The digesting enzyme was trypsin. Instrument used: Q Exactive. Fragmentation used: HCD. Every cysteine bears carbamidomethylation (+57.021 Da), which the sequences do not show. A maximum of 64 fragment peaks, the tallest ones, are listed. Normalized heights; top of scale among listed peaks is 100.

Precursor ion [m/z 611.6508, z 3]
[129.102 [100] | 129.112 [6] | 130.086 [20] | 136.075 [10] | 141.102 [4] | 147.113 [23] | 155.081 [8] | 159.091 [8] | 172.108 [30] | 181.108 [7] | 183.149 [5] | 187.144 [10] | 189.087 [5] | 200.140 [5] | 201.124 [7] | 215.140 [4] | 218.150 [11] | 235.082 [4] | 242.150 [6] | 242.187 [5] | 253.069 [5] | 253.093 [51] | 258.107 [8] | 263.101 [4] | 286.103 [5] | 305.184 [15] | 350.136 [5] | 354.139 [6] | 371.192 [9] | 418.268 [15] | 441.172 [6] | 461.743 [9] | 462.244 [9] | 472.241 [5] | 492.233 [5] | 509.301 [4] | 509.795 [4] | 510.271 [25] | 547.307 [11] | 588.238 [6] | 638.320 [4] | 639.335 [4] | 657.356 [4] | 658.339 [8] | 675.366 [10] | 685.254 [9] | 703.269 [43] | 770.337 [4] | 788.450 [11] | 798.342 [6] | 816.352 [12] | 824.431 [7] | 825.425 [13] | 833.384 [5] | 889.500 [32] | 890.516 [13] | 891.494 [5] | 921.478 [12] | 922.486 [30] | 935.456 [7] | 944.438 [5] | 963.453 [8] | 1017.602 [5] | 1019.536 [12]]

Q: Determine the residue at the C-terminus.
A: Lysine, K.

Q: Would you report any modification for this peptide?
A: No.

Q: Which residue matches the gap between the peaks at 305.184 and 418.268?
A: gap=113.084; residue=leucine or isoleucine (L/I); residue mass=113.084

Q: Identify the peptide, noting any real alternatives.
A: HDTSFDLKTLQELSAK, confident, 99%

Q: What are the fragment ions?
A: 147.113 y1, 218.150 y2, 305.184 y3, 418.268 y4, 547.307 y5, 675.366 y6, 788.450 y7, 889.500 y8, 1017.602 y9, 509.301 y9(2+), 253.093 b2, 354.139 b3, 441.172 b4, 588.238 b5, 703.269 b6, 816.352 b7, 944.438 b8, 129.102 y1-H2O, 130.086 y1-NH3, 200.140 y2-H2O, 201.124 y2-NH3, 657.356 y6-H2O, 658.339 y6-NH3, 235.082 b2-H2O, 685.254 b6-H2O, 798.342 b7-H2O, 187.144 int(TL-CO), 189.087 int(TS), 215.140 int(TL), 242.150 int(LQ), 242.187 int(LK), 258.107 int(QE), 263.101 int(FD), 350.136 int(SFD), 371.192 int(LQE), 472.241 int(TLQE)

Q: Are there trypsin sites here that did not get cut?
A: It contains 1, located after K8.